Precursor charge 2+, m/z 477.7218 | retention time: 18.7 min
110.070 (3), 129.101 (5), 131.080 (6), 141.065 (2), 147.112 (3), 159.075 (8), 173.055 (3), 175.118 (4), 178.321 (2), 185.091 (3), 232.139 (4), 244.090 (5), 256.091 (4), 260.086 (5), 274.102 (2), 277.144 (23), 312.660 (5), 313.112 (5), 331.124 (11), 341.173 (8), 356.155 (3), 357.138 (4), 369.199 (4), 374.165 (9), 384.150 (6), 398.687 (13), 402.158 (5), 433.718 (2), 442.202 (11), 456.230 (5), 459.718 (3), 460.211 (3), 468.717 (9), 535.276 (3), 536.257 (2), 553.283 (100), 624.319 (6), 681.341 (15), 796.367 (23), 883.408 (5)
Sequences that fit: {"ASDGAPSHGR": "99%"}
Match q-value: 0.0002
Neutral mass: 953.429 Da
Order taken from the database: none
Fragment matches:
110.070 H immonium
131.080 a(2)
141.065 b(2)-H2O
159.075 b(2)
173.055 internal DG
175.118 y(1)
185.091 internal PS
232.139 y(2)
244.090 internal DGA
256.091 b(3)-H2O
260.086 internal SDG
274.102 b(3)
277.144 y(5)++
312.660 y(6)++
313.112 b(4)-H2O
331.124 b(4)
341.173 y(7)++
369.199 y(3)
374.165 a(5)
384.150 b(5)-H2O
398.687 y(8)++
402.158 b(5)
442.202 y(9)++
456.230 y(4)
468.717 precursor-H2O++
535.276 y(5)-H2O
536.257 y(5)-NH3
553.283 y(5)
624.319 y(6)
681.341 y(7)
796.367 y(8)
883.408 y(9)

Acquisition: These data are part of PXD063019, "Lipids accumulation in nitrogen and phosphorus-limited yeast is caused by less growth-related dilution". Organisms in this study: Yarrowia lipolytica and Rhodotorula toruloides. Recorded for this sample: strain: IFO0880; material: cells; method: label-free data-dependent acquisition, Orbitrap Fusion Lumos. The digestion used trypsin. The fragments were produced by HCD.